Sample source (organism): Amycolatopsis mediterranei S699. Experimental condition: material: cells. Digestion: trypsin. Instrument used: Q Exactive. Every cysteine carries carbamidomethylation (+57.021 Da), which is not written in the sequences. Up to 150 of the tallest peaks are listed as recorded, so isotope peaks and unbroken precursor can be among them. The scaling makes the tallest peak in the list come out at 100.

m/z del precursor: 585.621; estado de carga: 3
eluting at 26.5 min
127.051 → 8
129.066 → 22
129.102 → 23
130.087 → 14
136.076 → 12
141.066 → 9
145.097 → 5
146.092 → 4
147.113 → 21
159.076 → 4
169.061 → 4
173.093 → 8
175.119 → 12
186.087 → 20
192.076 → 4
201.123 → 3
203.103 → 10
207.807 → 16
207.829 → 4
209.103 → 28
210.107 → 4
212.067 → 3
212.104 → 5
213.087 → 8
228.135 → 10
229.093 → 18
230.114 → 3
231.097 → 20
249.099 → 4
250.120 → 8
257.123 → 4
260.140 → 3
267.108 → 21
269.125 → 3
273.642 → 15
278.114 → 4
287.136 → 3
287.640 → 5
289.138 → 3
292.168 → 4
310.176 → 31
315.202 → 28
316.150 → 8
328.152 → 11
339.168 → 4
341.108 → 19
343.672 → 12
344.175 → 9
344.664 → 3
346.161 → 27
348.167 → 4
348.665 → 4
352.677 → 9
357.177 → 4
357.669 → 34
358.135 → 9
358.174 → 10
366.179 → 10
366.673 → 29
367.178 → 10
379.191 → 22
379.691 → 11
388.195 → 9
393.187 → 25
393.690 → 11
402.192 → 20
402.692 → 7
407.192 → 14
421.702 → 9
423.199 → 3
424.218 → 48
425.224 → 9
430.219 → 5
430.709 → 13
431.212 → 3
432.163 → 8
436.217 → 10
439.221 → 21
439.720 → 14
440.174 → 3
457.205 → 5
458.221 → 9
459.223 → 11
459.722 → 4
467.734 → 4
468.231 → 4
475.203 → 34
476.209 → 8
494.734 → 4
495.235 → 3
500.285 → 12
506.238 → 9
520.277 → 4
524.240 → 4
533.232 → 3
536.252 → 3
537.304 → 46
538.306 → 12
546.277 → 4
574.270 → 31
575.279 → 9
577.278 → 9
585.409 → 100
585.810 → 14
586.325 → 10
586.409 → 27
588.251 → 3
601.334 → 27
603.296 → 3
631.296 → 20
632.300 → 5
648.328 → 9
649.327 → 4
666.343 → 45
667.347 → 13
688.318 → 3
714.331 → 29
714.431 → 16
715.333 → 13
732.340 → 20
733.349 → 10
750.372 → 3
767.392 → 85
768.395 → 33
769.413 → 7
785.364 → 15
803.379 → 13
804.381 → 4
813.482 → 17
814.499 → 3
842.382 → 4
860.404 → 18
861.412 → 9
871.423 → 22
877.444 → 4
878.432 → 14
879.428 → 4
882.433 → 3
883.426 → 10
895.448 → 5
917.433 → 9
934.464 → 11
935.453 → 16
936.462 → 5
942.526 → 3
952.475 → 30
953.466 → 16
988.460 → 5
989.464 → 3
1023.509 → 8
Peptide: AHHEVGTAGQTEINYK
Match probability: 99%
Formula: C75H115N23O26
Backbone bonds with an ion: 14 of 15
Source protein: Glutamine synthetase (RAM_06235, A0A9R0NSC7)
Residues: 212-227
Precursor neutral mass: 1753.841 Da
Order not fixed by the main ion series: A1-H2
Fragment matches:
internal AG	129.066
y1-H2O+	129.102
y1-NH3+	130.087
imm Y	136.076
internal GT-H2O	141.066
internal TA-CO	145.097
y1+	147.113
internal GT	159.076
internal TA	173.093
internal GQ	186.087
internal TE-CO	203.103
b2+	209.103
b2+ iso1	210.107
internal QT-H2O	212.104
internal TE-H2O	213.087
internal IN	228.135
internal QT	230.114
internal TE	231.097
internal HE-H2O	249.099
internal NY-CO	250.120
internal AGQ	257.123
internal HE	267.108
internal GQT-H2O	269.125
internal NY	278.114
internal GQT	287.136
b5++	287.640
y2-H2O+	292.168
y2+	310.176
b6++	316.150
b3-H2O+	328.152
internal EIN-H2O	339.168
b3+	346.161
internal HEV-H2O	348.167
internal EIN	357.177
b7-H2O++	357.669
internal TAGQ	358.174
internal HEV	366.179
b7++	366.673
b7++ iso1	367.178
b8-H2O++	393.187
b8-H2O++ iso1	393.690
b8++	402.192
b8++ iso1	402.692
y3-NH3+	407.192
b9-H2O++	421.702
internal HEVG	423.199
y3+	424.218
y3+ iso1	425.224
y7-H2O++	439.221
y7-H2O++ iso1	439.720
internal TEIN	458.221
y8-H2O++	467.734
b4+	475.203
b4+ iso1	476.209
b10++	494.734
b10++ iso1	495.235
y4-NH3+	520.277
b11-H2O++	536.252
y4+	537.304
y4+ iso1	538.306
a5+	546.277
b5+	574.270
b5+ iso1	575.279
a6+	603.296
b6+	631.296
b6+ iso1	632.300
y5-H2O+	648.328
y5-H2O+ iso1	649.327
y5+	666.343
y5+ iso1	667.347
b7-H2O+	714.331
b7-H2O+ iso1	715.333
b7+	732.340
b7+ iso1	733.349
y6-NH3+	750.372
y6+	767.392
y6+ iso1	768.395
b8-H2O+	785.364
b8+	803.379
b8+ iso1	804.381
b9-H2O+	842.382
b9+	860.404
b9+ iso1	861.412
y7-H2O+	877.444
y7-NH3+	878.432
y7-NH3+ iso1	879.428
y7+	895.448
y8-H2O+	934.464
y8-NH3+	935.453
y8-NH3+ iso1	936.462
y8+	952.475
b10+	988.460
b10+ iso1	989.464
y9+	1023.509